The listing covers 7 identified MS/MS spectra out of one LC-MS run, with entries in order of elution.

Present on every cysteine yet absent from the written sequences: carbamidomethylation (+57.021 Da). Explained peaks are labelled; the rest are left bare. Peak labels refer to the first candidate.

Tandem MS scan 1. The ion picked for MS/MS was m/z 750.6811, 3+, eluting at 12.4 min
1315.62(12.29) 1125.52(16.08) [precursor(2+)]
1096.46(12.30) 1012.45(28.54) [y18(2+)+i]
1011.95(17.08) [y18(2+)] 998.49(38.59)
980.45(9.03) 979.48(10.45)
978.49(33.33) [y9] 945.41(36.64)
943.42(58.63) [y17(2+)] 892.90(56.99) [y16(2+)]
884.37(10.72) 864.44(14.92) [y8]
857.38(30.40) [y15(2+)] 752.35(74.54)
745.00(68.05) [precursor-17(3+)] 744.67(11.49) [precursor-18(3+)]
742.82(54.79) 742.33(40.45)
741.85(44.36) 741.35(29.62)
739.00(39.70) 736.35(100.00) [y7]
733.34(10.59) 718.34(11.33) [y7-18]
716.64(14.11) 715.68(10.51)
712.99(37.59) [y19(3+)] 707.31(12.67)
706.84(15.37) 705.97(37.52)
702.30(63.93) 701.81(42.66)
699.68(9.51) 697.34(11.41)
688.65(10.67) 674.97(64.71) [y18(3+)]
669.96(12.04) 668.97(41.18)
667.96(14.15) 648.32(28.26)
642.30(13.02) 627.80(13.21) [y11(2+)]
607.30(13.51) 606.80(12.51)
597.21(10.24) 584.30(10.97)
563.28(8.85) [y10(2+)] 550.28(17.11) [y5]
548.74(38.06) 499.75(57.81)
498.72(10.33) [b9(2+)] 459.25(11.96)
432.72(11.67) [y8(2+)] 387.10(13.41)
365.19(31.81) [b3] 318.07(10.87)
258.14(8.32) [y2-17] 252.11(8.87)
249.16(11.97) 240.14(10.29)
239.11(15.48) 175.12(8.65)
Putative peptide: INHTASENEEFNKGESTSQK
ID confidence: very strong

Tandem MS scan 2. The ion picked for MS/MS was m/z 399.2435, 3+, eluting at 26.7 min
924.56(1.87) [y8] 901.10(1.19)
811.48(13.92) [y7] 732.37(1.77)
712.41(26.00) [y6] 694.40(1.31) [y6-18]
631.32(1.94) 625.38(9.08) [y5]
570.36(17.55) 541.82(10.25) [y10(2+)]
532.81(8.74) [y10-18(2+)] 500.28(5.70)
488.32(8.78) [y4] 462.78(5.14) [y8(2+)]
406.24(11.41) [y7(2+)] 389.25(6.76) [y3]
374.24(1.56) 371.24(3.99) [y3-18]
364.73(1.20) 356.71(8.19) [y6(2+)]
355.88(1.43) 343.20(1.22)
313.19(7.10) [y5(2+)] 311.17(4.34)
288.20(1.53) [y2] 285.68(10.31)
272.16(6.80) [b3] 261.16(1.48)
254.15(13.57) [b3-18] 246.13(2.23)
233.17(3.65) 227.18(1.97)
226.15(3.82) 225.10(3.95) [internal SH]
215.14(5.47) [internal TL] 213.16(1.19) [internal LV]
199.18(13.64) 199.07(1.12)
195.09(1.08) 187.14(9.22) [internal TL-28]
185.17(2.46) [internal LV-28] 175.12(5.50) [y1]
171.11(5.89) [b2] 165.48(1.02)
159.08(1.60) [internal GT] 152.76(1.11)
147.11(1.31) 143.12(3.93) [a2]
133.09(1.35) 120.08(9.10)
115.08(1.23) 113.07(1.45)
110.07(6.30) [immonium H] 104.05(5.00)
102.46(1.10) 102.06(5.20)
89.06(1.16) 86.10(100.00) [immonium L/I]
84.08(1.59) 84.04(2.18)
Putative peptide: LGTLVSHVTLR
ID confidence: very strong

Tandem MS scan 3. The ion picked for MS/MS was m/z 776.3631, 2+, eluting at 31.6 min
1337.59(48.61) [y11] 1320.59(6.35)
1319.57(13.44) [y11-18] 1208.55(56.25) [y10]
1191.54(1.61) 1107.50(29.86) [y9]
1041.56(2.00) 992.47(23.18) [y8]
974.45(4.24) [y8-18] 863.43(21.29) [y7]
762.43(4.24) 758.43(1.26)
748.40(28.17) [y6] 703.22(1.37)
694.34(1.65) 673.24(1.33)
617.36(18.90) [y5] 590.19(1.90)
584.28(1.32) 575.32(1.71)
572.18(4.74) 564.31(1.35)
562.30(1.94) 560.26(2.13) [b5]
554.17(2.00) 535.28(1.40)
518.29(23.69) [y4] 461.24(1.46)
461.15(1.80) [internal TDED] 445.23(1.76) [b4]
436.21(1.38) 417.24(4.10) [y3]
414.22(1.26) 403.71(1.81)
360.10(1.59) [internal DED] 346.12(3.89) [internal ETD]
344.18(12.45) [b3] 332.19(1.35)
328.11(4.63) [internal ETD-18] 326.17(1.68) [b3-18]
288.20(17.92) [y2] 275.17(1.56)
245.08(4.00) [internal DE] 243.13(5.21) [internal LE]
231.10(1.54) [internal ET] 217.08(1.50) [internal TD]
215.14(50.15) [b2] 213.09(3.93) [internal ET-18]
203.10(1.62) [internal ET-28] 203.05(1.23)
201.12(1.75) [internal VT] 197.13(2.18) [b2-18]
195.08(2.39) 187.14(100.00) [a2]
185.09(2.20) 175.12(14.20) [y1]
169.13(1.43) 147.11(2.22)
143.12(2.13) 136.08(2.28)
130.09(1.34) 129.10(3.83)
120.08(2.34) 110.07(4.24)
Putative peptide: TLETDEDMVTEIR
ID confidence: very strong

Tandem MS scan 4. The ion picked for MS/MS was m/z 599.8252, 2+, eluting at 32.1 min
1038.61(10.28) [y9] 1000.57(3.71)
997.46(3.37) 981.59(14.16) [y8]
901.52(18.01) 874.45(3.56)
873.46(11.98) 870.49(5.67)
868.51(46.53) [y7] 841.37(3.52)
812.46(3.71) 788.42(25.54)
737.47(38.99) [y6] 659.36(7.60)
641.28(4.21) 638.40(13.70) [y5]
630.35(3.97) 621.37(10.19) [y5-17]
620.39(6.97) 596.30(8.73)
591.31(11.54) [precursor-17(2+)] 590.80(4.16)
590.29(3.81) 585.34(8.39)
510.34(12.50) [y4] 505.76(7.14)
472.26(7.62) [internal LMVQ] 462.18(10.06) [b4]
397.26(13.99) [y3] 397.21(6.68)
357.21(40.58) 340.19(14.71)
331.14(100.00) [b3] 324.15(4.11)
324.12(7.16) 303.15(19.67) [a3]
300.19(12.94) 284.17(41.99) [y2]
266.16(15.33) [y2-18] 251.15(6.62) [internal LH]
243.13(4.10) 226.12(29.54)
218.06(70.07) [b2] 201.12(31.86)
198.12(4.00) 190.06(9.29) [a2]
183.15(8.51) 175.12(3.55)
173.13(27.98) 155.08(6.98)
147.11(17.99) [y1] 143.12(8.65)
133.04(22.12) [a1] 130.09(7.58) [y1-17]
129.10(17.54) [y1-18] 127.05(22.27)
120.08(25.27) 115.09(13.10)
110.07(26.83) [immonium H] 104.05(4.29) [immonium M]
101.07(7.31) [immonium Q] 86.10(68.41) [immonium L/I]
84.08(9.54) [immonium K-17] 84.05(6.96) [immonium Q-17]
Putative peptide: CGLMVQLLHK
ID confidence: very strong

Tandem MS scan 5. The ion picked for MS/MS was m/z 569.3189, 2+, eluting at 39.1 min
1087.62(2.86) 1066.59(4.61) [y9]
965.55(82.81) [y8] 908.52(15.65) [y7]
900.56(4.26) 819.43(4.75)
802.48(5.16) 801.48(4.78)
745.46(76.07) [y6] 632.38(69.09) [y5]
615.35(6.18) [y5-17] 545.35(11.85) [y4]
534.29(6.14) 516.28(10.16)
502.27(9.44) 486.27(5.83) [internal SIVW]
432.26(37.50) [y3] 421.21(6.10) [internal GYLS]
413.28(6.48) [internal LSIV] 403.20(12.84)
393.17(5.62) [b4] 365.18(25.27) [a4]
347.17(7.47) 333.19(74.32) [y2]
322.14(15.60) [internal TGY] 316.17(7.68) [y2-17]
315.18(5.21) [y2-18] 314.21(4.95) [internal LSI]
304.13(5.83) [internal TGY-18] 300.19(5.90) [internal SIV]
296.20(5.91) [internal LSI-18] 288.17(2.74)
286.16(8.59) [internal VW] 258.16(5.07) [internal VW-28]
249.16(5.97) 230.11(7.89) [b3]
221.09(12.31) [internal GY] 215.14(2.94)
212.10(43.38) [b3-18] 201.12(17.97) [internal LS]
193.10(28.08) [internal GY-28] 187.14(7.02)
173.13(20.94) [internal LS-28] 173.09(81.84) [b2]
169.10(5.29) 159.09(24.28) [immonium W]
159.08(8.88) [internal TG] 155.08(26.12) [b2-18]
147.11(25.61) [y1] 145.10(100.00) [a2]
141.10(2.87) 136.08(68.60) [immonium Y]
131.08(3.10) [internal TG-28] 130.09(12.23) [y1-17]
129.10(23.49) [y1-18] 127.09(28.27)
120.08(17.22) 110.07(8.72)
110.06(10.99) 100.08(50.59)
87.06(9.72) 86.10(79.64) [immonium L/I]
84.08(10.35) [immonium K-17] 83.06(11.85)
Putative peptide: ATGYLSIVWK
ID confidence: very strong

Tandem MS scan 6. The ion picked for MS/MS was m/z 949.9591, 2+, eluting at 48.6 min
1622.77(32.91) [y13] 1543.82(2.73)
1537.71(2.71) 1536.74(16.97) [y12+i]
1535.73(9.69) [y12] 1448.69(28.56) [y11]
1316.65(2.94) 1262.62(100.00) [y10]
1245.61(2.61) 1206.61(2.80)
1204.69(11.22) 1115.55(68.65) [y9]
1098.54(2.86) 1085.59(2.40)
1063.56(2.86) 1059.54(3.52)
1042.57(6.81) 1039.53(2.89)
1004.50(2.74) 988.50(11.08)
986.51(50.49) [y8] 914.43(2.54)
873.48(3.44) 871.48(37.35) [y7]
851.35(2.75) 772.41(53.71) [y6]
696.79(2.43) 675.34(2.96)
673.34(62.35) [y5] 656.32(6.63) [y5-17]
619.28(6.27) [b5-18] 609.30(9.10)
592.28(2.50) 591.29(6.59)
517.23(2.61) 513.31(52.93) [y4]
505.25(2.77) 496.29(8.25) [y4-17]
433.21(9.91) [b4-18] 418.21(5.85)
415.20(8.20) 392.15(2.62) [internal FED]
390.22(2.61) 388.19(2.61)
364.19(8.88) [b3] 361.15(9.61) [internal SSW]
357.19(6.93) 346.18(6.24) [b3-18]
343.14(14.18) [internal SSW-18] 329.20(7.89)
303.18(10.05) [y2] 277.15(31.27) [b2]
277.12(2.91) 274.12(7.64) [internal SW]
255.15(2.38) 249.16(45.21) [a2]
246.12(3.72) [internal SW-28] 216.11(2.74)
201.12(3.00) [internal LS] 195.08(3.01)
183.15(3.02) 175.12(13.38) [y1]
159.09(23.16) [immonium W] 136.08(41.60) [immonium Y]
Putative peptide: YLSSWFEDVVCPIQR
ID confidence: very strong

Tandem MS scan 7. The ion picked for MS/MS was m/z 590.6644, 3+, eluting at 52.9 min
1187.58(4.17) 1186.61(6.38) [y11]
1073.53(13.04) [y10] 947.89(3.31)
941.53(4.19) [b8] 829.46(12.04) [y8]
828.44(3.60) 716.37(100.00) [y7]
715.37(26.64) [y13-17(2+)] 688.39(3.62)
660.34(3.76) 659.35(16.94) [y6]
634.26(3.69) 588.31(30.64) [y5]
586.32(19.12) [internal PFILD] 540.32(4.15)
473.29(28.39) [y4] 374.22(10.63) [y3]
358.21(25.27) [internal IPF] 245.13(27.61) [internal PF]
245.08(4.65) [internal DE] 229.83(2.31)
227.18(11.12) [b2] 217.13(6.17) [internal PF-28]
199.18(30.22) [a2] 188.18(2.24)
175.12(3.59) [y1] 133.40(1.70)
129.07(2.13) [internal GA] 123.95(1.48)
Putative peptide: IIPFILDEIGADVQAR
ID confidence: very strong

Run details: Biological source: Homo sapiens. Sample conditions: run type: fraction series; strain: Hep3B; material: cells; health: hepatocellular carcinoma; method: Q Exactive, data-dependent LC-MS/MS; fraction: fraction 16. Fragmented using HCD.